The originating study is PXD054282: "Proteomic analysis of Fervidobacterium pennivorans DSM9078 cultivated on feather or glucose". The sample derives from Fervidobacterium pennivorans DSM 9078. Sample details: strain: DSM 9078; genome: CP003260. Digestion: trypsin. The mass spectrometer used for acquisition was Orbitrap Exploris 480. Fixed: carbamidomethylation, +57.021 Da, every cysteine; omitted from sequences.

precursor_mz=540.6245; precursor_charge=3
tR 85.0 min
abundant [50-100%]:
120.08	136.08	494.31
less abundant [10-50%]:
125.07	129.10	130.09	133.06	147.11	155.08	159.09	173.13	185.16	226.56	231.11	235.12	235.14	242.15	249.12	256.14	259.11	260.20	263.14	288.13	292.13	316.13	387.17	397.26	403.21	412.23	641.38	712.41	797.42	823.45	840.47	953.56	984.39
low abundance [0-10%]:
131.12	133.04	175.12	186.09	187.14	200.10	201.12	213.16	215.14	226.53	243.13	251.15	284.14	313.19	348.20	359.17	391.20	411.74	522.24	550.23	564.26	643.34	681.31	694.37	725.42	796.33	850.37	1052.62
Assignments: y1 = 147.11 | y2 = 260.20 | y3 = 397.26 | y4 = 494.31 | y5 = 641.38 | y6 = 712.41 | y7 = 840.47 | y8 = 953.56 | y9 = 1052.62 | y1-H2O = 129.10 | y1-NH3 = 130.09 | y7-NH3 = 823.45 | y7-NH3 2+ = 412.23 | b2-H2O = 259.11 | b3-H2O = 316.13 | b4-H2O = 387.17 | b5-H2O = 550.23 | a2 = 249.12 | int VL-CO = 185.16 | int QA = 200.10 | int VL = 213.16 | int PH = 235.12 | int YV-CO = 235.14 | int LQ = 242.15 | int HL = 251.15 | int YV = 263.14 | int GAY = 292.13 | int LQA = 313.19 | int PHL = 348.20 | F immonium = 120.08 | Y immonium = 136.08
What it could be:
1) EFGAYVLQAFPHLK: 99%
PTMs: none
Precursor error: +0.6 ppm
Matched intensity: 64%
Backbone bonds with an ion: 9 of 13
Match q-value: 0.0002
Protein match: Probable tRNA sulfurtransferase (thiI, H9UAT2)
Neutral mass: 1618.852 Da
Order not fixed by the main ion series: E1-Y5